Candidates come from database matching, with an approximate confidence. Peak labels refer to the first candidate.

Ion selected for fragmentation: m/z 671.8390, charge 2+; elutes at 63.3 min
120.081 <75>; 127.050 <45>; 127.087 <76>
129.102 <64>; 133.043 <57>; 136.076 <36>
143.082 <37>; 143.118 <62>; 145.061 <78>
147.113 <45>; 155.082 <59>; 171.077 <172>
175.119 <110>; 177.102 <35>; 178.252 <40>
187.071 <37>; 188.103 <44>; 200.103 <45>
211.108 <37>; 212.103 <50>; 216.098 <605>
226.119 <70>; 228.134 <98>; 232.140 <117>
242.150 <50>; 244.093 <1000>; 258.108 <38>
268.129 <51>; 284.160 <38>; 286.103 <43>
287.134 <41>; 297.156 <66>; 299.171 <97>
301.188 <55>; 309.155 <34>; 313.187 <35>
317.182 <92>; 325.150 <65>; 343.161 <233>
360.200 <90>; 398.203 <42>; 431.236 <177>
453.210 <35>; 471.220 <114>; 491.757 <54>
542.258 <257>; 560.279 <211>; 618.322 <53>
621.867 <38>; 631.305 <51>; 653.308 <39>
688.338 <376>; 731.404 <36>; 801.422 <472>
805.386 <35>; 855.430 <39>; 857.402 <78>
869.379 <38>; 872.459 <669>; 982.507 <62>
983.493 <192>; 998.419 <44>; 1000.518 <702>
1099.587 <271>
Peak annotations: 244.093 b2, 1000.518 y9, 872.459 y8, 216.098 a2, 801.422 y7, 688.338 y6, 1099.587 y10, 542.258 b5, 343.161 b3, 560.279 y5, 431.236 y4, 232.140 y2, 471.220 b4, 175.119 y1, 228.134 internal VQ, 299.171 internal AVQ, 360.200 y3, 145.061 a1, 325.150 b3-H2O, 982.507 y9-H2O, 491.757 y9-H2O(2+), 242.150 internal LQ, 200.103 internal QA, 855.430 y8-NH3, 258.108 internal QE, 453.210 b4-H2O, 313.187 internal QAL
Proposed peptide: [Carbamidomethyl]-DAVQALQEAQGR
Confidence in the match: 55%
Close rivals: D[Carbamidomethyl]AVQALQEAQGR (prob. 10%); something else (prob. 35%)
Too few site-determining ions to place the modification firmly.

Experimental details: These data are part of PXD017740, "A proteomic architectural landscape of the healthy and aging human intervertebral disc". The sample under study is from Homo sapiens. Sample conditions: material: intervertebral disc; extract: 4M guanidine hydrochloride extract, tryptic peptides; fraction: high pH reversed-phase fraction 2. Digestion was done with trypsin. Spectra were acquired by HCD fragmentation; the instrument was Orbitrap Fusion Lumos.